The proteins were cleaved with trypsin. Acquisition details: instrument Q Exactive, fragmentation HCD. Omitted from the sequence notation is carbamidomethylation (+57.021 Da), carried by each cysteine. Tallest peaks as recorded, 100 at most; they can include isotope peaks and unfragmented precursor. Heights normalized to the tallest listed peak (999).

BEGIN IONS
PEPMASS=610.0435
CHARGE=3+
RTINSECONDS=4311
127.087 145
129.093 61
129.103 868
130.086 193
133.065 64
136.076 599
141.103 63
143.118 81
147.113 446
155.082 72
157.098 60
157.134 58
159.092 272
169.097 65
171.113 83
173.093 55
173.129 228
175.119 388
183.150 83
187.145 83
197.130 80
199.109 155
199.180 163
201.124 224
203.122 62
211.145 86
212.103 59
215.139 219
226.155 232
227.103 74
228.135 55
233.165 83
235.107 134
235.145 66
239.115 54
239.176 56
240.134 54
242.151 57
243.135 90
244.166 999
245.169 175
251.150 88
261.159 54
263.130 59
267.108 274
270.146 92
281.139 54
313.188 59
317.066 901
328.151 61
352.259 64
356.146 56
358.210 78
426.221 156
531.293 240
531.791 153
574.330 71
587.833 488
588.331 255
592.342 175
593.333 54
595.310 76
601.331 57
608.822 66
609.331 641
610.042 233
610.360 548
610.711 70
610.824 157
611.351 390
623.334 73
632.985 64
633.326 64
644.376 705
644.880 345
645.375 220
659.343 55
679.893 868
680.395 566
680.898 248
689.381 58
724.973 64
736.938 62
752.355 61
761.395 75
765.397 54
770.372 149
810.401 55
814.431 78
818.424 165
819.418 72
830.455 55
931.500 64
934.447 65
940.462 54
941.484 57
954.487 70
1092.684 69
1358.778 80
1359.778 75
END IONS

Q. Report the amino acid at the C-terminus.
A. K = lysine.

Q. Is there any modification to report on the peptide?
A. Negative.

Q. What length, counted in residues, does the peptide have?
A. 16 residues long.

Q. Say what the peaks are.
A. 147.113 y1 +K | 244.166 y2 +P | 267.108 b2 +HE | 426.221 b7 2+ | 531.293 b9 2+ +PL | 587.833 b10 2+ +L | 644.376 b11 2+ +L | 1358.778 b12 +A | 679.893 b12 2+ | 129.103 y1-H2O | 130.086 y1-NH3 | 226.155 y2-H2O | 239.115 a2 | 610.042 prec 3+ | 245.169 y2 13C | 531.791 b9 2+ 13C | 588.331 b10 2+ 13C | 644.880 b11 2+ 13C | 680.395 b12 2+ 13C | 680.898 b12 2+ 13C2 | 1359.778 b12 13C

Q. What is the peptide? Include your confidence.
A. HEILSRDPLLLAIIPK
Match probability: 99%

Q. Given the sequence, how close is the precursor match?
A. With a calculated m/z of 610.0400, the error comes to +5.7 ppm.